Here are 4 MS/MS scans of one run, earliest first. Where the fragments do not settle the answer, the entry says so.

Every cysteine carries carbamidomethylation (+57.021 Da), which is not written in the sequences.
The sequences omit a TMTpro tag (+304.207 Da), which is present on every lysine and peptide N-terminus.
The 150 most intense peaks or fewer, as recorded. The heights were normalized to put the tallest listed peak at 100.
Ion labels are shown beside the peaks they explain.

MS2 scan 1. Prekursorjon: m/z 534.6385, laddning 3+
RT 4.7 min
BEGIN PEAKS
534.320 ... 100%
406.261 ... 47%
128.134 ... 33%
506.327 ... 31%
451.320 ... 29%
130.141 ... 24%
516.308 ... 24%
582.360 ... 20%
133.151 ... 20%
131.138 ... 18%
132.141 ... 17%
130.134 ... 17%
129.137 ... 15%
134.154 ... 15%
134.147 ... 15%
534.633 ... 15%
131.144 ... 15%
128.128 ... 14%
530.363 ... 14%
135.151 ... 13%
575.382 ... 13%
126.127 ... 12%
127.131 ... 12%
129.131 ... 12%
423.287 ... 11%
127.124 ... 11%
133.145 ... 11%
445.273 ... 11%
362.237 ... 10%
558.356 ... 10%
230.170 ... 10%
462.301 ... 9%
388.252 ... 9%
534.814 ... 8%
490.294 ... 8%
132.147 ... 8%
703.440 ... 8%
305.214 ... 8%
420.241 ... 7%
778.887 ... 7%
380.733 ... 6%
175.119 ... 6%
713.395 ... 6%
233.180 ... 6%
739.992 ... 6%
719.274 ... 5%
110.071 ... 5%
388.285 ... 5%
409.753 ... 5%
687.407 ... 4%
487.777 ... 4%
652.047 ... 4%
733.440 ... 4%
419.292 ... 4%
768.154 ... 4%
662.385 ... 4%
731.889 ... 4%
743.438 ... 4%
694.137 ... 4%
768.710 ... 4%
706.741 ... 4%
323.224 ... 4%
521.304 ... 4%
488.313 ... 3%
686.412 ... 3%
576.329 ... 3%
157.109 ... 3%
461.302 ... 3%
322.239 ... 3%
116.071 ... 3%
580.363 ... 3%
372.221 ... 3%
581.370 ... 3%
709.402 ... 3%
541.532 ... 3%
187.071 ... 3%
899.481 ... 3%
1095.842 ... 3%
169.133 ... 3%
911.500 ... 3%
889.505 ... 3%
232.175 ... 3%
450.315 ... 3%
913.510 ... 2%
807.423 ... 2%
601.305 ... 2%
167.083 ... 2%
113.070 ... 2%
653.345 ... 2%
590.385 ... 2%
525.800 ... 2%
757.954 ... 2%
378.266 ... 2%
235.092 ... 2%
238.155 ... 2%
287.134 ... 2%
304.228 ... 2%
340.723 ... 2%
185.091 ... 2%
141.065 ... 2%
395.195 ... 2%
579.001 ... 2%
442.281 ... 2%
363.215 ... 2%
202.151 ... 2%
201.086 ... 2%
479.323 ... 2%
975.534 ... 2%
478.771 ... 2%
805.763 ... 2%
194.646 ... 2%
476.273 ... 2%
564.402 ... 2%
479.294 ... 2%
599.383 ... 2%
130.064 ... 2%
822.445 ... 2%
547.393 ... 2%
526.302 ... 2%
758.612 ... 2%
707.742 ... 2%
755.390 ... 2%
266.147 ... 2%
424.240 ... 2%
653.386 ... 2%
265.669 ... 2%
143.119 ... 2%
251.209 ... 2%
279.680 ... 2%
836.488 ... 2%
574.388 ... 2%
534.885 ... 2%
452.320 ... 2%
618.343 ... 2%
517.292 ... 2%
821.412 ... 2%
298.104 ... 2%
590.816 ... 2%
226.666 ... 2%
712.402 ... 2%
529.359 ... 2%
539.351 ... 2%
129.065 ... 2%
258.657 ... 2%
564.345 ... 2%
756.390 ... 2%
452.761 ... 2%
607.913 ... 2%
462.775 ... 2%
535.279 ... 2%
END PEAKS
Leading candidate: no reliable match
Observed mass: 1600.894 Da

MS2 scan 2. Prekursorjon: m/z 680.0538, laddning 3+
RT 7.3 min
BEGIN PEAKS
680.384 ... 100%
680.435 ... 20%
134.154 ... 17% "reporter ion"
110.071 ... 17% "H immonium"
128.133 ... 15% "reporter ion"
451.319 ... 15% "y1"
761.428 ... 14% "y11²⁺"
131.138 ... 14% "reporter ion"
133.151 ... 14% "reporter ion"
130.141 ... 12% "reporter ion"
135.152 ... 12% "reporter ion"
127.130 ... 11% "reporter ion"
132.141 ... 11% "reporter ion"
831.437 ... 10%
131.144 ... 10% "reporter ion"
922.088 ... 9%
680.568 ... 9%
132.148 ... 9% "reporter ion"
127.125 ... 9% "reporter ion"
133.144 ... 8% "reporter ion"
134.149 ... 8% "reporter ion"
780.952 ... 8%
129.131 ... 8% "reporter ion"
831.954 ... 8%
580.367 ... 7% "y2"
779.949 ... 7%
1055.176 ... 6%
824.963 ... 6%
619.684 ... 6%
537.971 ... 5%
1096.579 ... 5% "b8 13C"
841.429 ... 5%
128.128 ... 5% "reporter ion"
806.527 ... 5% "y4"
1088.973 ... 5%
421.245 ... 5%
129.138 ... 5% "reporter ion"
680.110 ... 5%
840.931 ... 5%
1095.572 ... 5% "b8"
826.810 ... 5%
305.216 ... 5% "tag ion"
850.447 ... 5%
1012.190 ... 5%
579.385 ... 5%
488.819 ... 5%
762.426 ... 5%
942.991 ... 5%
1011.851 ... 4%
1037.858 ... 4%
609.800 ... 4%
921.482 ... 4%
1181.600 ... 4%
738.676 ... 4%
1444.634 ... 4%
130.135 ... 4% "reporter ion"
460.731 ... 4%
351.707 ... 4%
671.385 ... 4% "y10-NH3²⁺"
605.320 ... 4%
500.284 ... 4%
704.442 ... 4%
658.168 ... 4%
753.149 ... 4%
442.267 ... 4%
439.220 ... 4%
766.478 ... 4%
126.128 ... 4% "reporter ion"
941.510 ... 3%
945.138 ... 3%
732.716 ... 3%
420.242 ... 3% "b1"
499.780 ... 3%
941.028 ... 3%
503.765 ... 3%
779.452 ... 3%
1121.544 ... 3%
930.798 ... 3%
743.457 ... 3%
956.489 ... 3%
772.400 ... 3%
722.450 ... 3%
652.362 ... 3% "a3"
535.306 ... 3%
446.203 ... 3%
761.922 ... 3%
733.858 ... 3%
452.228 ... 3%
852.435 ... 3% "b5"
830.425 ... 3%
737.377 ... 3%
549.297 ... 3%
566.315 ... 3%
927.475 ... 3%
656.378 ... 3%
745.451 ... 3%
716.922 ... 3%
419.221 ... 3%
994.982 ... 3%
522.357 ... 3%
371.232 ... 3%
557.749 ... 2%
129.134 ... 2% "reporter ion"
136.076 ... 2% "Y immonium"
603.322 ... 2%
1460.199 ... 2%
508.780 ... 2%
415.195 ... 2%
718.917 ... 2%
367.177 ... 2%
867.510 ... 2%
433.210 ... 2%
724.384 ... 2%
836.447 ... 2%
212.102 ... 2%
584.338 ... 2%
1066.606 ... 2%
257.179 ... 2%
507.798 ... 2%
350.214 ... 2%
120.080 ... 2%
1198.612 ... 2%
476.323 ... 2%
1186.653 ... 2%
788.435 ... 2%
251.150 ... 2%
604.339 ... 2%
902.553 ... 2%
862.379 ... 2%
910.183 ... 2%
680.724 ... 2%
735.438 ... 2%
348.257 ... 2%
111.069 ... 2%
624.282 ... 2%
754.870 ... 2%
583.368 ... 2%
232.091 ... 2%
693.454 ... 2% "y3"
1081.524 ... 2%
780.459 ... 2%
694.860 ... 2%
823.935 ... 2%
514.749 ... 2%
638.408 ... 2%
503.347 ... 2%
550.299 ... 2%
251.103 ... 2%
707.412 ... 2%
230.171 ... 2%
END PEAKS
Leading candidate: DPYATSVGHLIEK
ID confidence: uncertain, 45%
Observed mass: 2037.140 Da

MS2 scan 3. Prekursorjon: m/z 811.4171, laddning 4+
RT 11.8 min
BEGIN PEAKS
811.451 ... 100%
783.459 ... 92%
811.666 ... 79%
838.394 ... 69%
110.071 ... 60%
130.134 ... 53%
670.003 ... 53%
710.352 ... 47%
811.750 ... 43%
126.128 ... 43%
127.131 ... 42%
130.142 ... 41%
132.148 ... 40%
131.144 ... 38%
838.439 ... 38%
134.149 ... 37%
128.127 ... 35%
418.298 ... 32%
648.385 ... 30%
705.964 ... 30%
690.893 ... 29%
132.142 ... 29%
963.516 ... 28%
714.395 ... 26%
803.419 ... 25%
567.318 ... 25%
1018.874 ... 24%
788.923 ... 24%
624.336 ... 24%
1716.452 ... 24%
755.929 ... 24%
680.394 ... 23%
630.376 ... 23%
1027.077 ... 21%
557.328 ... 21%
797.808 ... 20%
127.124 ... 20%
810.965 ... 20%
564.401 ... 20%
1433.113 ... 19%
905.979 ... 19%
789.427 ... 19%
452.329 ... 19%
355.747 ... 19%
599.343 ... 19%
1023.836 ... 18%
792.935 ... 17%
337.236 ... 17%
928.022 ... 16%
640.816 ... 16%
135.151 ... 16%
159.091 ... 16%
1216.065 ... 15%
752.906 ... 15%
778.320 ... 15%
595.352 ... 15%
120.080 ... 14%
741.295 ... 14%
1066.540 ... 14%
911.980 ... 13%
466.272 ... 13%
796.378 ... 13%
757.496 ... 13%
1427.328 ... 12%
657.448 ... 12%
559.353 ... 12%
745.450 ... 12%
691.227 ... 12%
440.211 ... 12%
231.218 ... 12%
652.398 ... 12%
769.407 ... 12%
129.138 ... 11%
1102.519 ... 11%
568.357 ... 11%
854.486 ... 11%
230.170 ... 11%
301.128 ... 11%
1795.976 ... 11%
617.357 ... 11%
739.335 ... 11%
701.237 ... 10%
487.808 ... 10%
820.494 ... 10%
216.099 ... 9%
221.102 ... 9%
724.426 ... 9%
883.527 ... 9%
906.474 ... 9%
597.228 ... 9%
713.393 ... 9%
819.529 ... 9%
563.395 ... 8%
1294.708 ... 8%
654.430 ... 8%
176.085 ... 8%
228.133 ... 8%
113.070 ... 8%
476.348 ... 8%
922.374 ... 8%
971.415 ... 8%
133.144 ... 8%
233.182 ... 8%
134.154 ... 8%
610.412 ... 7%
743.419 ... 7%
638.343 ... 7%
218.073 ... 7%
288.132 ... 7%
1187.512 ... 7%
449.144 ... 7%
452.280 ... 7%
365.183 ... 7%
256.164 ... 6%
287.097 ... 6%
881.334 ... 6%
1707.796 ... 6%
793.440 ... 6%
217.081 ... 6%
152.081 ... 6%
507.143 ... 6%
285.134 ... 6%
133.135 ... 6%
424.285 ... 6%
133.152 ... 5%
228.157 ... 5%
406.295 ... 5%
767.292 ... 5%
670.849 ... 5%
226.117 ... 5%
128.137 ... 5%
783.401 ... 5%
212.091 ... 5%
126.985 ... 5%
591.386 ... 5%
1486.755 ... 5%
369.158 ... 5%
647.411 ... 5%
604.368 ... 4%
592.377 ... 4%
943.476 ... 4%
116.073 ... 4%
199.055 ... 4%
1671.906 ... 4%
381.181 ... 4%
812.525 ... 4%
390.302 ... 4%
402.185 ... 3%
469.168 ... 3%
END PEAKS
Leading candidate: not identified
Observed mass: 3241.639 Da

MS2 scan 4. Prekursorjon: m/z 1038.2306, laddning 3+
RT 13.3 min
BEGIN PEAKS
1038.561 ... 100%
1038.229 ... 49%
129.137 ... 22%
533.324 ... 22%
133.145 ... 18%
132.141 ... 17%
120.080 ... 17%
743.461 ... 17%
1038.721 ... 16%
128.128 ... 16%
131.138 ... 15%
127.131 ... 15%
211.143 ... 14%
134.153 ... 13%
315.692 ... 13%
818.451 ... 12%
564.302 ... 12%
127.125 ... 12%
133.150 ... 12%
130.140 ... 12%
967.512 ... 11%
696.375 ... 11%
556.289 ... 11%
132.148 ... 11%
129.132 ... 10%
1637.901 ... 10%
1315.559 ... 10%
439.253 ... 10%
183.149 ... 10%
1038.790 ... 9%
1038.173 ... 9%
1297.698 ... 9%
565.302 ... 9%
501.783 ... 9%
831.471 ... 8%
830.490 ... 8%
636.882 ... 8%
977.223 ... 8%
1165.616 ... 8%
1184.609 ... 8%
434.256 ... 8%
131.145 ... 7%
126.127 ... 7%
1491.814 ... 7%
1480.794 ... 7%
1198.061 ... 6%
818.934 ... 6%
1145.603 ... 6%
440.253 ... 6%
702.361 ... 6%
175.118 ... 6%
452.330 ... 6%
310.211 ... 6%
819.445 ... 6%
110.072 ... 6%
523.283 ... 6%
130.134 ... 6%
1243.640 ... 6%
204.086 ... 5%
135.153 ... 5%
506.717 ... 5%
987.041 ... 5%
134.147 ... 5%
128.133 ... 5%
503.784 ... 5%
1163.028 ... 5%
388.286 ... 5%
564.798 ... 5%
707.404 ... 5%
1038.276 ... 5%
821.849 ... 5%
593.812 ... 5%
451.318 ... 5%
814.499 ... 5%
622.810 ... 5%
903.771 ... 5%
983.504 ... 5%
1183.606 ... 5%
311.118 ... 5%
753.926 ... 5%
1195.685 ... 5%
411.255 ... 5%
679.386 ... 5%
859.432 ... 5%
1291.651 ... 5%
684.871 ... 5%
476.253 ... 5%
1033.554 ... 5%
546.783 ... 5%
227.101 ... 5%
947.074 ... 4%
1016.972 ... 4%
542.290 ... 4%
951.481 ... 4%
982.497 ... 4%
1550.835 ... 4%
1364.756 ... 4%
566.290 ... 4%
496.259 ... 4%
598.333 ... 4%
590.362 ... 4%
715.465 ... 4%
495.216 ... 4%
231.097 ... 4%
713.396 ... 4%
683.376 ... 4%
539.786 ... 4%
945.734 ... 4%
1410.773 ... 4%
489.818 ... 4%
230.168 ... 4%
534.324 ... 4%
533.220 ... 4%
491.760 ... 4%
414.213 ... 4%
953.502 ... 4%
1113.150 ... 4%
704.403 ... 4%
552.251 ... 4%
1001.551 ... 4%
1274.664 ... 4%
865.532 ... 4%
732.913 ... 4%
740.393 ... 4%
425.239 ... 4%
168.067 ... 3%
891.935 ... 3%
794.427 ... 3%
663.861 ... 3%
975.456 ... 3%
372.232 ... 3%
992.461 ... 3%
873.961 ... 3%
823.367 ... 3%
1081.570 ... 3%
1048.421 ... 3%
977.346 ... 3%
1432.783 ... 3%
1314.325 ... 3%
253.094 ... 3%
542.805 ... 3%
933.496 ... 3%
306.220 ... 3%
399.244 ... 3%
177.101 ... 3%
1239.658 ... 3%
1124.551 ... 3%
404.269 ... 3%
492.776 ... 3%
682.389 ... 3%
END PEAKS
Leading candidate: not identified
Observed mass: 3111.670 Da

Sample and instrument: Organism(s): Homo sapiens. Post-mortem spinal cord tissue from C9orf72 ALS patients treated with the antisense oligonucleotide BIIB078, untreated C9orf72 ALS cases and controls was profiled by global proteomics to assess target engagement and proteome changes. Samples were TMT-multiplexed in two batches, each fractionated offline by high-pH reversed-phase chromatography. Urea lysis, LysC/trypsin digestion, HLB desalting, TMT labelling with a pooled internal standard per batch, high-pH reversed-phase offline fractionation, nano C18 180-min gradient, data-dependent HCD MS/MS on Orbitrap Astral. Sample conditions: run type: fraction series; material: spinal cord tissue; extract: high-pH reversed-phase peptide fraction; fraction: 86. The protease here was trypsin. Instrument: Orbitrap Astral, HCD.